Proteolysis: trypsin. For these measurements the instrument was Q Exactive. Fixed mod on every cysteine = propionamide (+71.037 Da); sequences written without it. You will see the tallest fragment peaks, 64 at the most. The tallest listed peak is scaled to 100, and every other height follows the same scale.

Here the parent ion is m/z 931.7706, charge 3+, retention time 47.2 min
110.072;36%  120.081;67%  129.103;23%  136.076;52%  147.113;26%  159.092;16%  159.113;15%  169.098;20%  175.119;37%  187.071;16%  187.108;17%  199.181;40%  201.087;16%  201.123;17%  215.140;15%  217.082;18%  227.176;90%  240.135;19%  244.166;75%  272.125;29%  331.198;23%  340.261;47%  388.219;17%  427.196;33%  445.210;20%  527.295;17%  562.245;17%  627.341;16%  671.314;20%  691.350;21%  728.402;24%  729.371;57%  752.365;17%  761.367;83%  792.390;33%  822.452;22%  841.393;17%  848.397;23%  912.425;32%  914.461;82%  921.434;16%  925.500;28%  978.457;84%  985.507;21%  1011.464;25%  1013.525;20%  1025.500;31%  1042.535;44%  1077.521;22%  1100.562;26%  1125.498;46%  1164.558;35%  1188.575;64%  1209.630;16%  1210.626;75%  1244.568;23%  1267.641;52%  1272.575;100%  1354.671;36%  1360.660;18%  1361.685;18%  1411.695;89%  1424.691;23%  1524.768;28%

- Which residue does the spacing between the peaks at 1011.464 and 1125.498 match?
  With a residue mass of 114.043, asparagine (N) matches the gap of 114.034.

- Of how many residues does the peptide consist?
  25 residues long.

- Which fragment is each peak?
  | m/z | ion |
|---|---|
| 1272.575 | b10 |
| 978.457 | y10 |
| 761.367 | y15++ |
| 914.461 | y10-CH4SO |
| 244.166 | y2 |
| 120.081 | imm F |
| 729.371 | y15-CH4SO++ |
| 136.076 | imm Y |
| 1125.498 | b9 |
| 110.072 | imm H |
| 1164.558 | y12 |
| 792.390 | y8 |
| 147.113 | y1 |
| 1100.562 | y12-CH4SO |
| 1011.464 | b8 |
| 331.198 | y3 |
| 129.103 | y1-H2O |
| 1424.691 | y14 |
| 848.397 | b7 |
| 1244.568 | a10 |
| 1077.521 | y11 |
| 691.350 | y7 |
| 445.210 | internal PPYS |
| 1013.525 | y11-CH4SO |
| 217.082 | b2 |
| 562.245 | internal FHYN |
| 388.219 | y4 |
| 752.365 | y15-H2O++ |
| 921.434 | y9 |

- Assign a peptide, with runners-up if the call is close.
  TDSFLFHYNFPPYSVGETGM[Oxidation]VGSPK
Chance of being right: 99%
Probable co-eluting peptide: LLILGSGPAGYTAAVYAAR [z=2] - y1 175.119, b2 227.176, b3 340.261, y8 822.452, y9 985.507, y10 1042.535, y12 1210.626, y13 1267.641, y14 1354.671, y15 1411.695